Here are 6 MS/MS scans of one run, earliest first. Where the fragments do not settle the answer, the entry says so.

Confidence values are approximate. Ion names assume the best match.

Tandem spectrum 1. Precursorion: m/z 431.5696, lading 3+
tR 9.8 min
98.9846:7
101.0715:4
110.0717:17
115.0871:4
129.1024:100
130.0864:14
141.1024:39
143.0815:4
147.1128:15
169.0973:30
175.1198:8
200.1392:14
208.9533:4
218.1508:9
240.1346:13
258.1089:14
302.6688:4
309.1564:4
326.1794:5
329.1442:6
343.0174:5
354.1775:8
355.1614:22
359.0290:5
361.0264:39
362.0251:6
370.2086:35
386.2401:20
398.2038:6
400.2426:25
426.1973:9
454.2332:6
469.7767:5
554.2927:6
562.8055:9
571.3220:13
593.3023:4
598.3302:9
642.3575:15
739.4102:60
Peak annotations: 147.1128 -> y1 +K | 218.1508 -> y2 +A | 386.2401 -> y4 +PA | 571.3220 -> y6 +GQ | 642.3575 -> y7 +A | 739.4102 -> y8 +P | 370.2086 -> y8^2 | 469.7767 -> y10^2 +AK | 562.8055 -> y12^2 +AD | 598.3302 -> y13^2 +A | 169.0973 -> b2 +PA | 240.1346 -> b3 +A | 355.1614 -> b4 +D | 426.1973 -> b5 +A | 554.2927 -> b6 +K | 326.1794 -> b7^2 +P | 454.2332 -> b10^2 +AGQ | 129.1024 -> y1-18 | 130.0864 -> y1-17 | 200.1392 -> y2-18 | 141.1024 -> a2 | 398.2038 -> a5 | 115.0871 -> internal AA-28 | 143.0815 -> internal AA | 258.1089 -> internal AAD | 329.1442 -> internal AADA | 354.1775 -> internal PAGQ | 101.0715 -> imm Q
Best hit: PAADAKPAGQPAAK - 0.99
Precursor error: -1.1 ppm; Bonds covered: 11 of 13; Stretches of unproven order: G9-Q10, P11-A12

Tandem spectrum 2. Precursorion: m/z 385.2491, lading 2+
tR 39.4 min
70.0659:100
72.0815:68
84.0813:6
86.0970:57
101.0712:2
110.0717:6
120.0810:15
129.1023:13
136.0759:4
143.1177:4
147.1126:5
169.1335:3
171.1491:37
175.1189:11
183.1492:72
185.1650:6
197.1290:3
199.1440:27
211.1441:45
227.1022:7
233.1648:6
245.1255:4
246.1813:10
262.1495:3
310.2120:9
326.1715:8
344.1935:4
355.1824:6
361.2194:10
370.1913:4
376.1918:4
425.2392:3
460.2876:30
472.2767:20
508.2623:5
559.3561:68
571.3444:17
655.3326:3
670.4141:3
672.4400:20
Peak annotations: 175.1189 -> y1 +R | 262.1495 -> y2 +S | 361.2194 -> y3 +V | 460.2876 -> y4 +V | 559.3561 -> y5 +V | 672.4400 -> y6 +L | 211.1441 -> b2 +PL | 310.2120 -> b3 +V | 245.1255 -> y2-17 | 344.1935 -> y3-17 | 183.1492 -> a2 | 171.1491 -> internal VV-28 | 199.1440 -> internal VV | 70.0659 -> imm P | 72.0815 -> imm V | 86.0970 -> imm L/I
Best hit: PLVVVSR - 0.99
Precursor error: -2.8 ppm; Bonds covered: 6 of 6; Stretches of unproven order: none

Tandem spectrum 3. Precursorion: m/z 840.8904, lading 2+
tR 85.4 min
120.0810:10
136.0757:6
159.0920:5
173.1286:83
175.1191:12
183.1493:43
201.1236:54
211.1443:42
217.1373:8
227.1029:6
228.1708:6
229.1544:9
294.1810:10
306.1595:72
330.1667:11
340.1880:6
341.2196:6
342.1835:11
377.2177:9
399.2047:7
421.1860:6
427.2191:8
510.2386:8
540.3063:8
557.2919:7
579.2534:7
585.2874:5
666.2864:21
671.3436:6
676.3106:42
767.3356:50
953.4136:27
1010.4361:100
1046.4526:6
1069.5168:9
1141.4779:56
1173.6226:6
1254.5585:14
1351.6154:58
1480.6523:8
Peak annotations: no ion series assigned
Best hit: not identified

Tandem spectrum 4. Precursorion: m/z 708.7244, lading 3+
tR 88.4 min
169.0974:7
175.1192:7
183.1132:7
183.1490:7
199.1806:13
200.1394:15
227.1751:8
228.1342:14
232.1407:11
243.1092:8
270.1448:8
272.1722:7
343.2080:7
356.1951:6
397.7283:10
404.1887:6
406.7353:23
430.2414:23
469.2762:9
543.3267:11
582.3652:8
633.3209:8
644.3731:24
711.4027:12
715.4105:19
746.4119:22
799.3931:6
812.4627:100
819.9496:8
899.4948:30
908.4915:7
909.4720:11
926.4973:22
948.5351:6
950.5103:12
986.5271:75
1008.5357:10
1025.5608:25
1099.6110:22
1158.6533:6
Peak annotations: no ion series assigned
Best hit: no confident match

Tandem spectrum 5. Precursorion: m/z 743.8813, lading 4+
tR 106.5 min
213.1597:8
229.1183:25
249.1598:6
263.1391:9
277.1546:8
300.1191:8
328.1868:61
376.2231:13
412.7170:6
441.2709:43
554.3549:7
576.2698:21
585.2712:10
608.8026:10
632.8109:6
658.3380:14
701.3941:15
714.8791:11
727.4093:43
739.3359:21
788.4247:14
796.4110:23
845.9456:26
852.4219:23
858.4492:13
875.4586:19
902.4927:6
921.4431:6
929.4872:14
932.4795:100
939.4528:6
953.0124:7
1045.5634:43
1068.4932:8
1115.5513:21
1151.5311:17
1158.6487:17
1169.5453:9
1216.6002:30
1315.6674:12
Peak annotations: no ion series assigned
Best hit: unassigned

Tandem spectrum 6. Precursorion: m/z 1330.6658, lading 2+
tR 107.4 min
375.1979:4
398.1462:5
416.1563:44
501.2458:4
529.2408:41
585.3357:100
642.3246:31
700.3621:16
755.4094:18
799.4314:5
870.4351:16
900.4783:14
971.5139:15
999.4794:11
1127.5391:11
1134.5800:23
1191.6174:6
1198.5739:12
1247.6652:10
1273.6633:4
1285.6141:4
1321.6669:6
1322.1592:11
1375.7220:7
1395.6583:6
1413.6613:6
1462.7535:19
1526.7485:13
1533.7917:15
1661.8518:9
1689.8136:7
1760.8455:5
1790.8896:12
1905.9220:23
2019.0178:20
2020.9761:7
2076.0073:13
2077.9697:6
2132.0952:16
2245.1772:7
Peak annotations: no ion series assigned
Best hit: no peptide assigned

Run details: Species: Methylocystis hydrogenophila. Sample details: strain: SC2; material: cells. Protease used: trypsin. These spectra were measured on Q Exactive.